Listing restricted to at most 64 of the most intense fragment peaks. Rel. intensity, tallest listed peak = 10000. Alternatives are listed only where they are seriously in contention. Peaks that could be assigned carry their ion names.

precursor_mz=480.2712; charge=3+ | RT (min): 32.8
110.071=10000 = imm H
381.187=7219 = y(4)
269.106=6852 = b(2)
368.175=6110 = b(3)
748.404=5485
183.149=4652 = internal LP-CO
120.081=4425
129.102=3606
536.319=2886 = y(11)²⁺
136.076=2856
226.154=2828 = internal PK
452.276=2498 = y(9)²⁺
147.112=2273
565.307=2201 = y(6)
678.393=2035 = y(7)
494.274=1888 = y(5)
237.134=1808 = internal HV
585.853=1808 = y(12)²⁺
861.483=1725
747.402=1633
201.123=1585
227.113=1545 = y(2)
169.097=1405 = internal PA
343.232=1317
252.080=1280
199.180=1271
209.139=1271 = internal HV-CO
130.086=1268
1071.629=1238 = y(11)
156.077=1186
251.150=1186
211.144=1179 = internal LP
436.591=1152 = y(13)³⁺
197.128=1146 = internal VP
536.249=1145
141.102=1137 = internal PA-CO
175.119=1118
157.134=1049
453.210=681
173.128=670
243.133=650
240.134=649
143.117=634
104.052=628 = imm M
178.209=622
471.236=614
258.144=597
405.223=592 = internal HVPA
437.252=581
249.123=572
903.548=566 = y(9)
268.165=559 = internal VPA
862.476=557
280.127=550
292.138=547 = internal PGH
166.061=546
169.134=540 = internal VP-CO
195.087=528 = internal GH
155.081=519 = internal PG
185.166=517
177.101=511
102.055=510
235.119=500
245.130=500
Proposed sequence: MHVPAPKLALPGHA - 0.99
Chemical formula: C66H107N19O15S
Matched intensity: 60%
Bond coverage: 9 of 13
Order not fixed by the main ion series: P4-A5, P6-K7, P11-G12, H13-A14

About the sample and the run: The sample: run type: standard; material: synthetic tryptic peptide pool. The mass spectrometer used was Orbitrap Fusion ETD, with HCD as the fragmentation method. Material: synthetic peptides.